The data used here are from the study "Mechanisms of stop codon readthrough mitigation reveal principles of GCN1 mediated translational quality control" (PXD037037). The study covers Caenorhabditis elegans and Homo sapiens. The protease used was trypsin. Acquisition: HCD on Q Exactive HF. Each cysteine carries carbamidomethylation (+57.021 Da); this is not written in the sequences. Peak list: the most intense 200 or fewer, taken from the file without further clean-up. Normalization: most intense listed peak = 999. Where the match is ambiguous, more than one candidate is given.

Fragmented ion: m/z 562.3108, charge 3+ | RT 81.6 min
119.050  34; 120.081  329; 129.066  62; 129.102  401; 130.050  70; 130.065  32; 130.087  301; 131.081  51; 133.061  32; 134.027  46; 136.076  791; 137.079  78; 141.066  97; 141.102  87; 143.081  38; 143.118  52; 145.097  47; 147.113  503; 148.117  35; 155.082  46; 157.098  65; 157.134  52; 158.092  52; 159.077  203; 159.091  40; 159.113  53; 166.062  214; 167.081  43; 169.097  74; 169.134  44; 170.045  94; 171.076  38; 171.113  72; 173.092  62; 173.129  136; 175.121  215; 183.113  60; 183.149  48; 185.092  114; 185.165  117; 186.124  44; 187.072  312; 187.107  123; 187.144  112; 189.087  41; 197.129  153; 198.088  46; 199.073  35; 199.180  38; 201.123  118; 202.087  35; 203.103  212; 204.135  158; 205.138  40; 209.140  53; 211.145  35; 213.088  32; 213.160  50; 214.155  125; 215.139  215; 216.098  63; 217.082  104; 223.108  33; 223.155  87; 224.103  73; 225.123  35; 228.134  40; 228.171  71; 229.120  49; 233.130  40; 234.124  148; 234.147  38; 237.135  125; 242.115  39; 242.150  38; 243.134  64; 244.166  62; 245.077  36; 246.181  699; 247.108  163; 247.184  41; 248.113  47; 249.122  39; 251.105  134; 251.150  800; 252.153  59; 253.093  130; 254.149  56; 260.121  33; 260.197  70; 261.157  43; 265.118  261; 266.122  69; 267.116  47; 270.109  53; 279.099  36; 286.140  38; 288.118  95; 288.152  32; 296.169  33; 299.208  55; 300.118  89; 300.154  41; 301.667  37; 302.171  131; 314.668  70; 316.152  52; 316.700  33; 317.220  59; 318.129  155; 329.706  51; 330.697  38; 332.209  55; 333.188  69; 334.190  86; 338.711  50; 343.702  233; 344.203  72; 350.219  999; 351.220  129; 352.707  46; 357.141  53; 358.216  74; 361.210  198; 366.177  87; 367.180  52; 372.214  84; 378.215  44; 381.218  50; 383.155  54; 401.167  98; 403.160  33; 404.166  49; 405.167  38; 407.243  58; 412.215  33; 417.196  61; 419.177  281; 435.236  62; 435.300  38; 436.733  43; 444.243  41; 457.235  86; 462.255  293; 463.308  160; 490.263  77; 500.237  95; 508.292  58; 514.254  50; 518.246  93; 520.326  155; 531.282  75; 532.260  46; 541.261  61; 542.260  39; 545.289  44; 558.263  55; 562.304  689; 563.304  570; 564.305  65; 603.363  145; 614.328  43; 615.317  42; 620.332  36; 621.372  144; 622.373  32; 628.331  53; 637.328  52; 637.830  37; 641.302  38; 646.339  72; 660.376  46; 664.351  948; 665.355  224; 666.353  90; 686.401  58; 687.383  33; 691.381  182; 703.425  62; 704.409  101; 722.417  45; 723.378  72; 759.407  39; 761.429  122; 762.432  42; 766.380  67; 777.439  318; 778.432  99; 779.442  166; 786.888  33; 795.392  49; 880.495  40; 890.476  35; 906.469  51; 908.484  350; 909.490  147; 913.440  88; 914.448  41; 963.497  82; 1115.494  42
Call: IHVIGTTGEITTTDVK
Chance of being right: 99%
Mods: none; Molecular formula: C73H125N19O26; Theoretical neutral mass: 1683.9043 Da; Precursor mass error: +3.7 ppm; Matched intensity: 51%; Cleavages seen: 12 of 15; Protein's organism: Caenorhabditis elegans; Observed mass: 1683.911 Da; Order taken from the database: I1-H2, I4-G5
Identified fragments:
y1-18 129.102
y1-17 130.087
internal-GT-28 131.081
internal-GT-18 141.066
internal-IG-28 143.118
y1 147.113
y1 13C 148.117
internal-GT 159.077
internal-IG 171.113
internal-TT-18 185.092
internal-VI-28 185.165
internal-GE 187.072
internal-IT-28 187.144
internal-TD-28 189.087
internal-IT-18 197.129
internal-TD-18 199.073
internal-TT 203.103
internal-HV-28 209.140
internal-VI 213.160
internal-IT 215.139
internal-TD 217.082
a2 223.155
internal-EI-18 225.123
y2-18 228.171
internal-HV 237.135
internal-EI 243.134
y2 246.181
y2 13C 247.184
b2 251.150
b2 13C 252.153
internal-TGE-18 270.109
internal-TGE 288.118
internal-TTD-18 300.118
internal-GEI 300.154
internal-TDV 316.152
internal-TTD 318.129
b3-18 332.209
b3 350.219
b3 13C 351.220
b7-18(2+) 352.707
y3 361.210
b8-18(2+) 381.218
internal-HVIG 407.243
internal-TTDV 417.196
internal-TTTD 419.177
y4-18 444.243
y4 462.255
b5 520.326
y5-18 545.289
b6-18 603.363
b6 621.372
b6 13C 622.373
y6-18 646.339
y6 664.351
y6 13C 665.355
y6 13C2 666.353
b7-18 704.409
b7 722.417
b8-18 761.429
b8-18 13C 762.432
y7 777.439
b8 779.442
b9-18 890.476
y8 906.469
b9 908.484
b9 13C 909.490
y9 963.497